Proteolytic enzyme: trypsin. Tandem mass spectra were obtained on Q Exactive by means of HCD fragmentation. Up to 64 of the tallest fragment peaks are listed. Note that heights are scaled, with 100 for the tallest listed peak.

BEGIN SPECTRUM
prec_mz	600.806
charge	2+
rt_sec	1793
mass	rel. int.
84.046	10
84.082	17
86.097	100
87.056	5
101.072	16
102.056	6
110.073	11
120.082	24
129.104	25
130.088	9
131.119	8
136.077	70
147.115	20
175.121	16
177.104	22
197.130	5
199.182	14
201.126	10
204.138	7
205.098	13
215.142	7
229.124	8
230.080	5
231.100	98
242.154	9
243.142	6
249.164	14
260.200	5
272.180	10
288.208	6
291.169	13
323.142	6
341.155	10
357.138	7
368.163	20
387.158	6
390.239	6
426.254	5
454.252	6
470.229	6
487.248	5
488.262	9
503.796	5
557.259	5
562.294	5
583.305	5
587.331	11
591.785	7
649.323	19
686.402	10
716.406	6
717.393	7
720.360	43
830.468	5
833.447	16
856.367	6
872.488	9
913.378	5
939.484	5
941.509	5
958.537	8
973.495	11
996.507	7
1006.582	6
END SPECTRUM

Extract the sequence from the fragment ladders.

The precursor appears at m/z 600.806 with charge 2+; its neutral mass is 1199.597 Da.

y-ion series, C-terminus onward, starting at 19.018 (water plus a proton):
y1 147.115: +128.097 = K
y2 204.138: +57.023 = G
y3 291.169: +87.031 = S
y4 390.239: +99.070 = V
y6 562.294: +172.055 = a gap (could be D + G, in either order)
y7 649.323: +87.029 = S
y8 720.360: +71.037 = A
y9 833.447: +113.087 = L/I
y10 996.507: +163.060 = Y
Last y ion to whole peptide (MH+): 204.10 = a gap (could be F + G, in either order)

b ladder, starting at 1.007 for a proton, read from the N-terminus:
b2 205.098: +204.091 = a gap (could be F + G, in either order)
b3 368.163: +163.065 = Y

These singly charged ions give only part of the sequence: <gap 204.091>YLAS<gap 172.055>VSGK. L is written for L/I.

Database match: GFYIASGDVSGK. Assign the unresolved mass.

204.091 = GF (calculated 204.090)
172.055 = GD (calculated 172.048)
The whole peptide comes to 1199.582 Da, against 1199.597 measured.

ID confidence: 0.99
Identified fragments:
- K-NH3 immonium, 84.082
- L/I immonium, 86.097
- F immonium, 120.082
- y1-H2O, 129.104
- y1-NH3, 130.088
- Y immonium, 136.077
- y1, 147.115
- a2, 177.104
- y2, 204.138
- b2, 205.098
- y3, 291.169
- b3, 368.163
- y4, 390.239
- y5-H2O, 487.248
- y6, 562.294
- p-H2O++, 591.785
- y7, 649.323
- y8, 720.360
- y9, 833.447
- y10, 996.507